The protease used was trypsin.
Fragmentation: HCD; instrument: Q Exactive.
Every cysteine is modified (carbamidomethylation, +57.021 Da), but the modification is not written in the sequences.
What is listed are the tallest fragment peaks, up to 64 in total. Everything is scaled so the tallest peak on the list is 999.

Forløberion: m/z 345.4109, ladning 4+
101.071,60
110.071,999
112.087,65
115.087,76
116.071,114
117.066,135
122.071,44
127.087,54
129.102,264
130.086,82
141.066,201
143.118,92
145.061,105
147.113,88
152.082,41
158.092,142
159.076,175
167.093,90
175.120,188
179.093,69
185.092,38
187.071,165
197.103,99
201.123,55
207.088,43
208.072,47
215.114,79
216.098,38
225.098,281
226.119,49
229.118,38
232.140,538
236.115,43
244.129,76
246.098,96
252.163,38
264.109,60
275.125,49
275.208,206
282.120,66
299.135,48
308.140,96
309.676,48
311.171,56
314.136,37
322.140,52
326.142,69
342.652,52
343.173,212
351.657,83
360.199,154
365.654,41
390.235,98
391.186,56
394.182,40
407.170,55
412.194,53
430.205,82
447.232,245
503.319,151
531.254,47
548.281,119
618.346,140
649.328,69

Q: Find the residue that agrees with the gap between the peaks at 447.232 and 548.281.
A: The distance between the peaks is 101.049, which fits the residue mass of threonine (T), 101.048.

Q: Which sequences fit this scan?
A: SGSHHSHTTSQGR [confident]

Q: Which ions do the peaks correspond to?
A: 110.071 imm H; 232.140 y2+; 225.098 int SH; 447.232 y4+; 343.173 y3-NH3+; 175.120 y1+; 360.199 y3+; 158.092 y1-NH3+; 117.066 a2+; 548.281 y5+; 145.061 b2+; 197.103 int SH-CO; 430.205 y4-NH3+; 215.114 y2-NH3+; 649.328 y6+; 282.120 int GSH; 112.087 imm R-NH3; 264.109 int GSH-H2O; 101.071 imm Q; 407.170 b8-H2O++; 412.194 y11+++; 275.125 int HH; 531.254 y5-NH3+; 207.088 int SH-H2O; 365.654 b7++; 216.098 int SQ

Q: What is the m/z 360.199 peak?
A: The ion at m/z 360.199 is y3+, corresponding to the last 3 residues (QGR), charge 1+.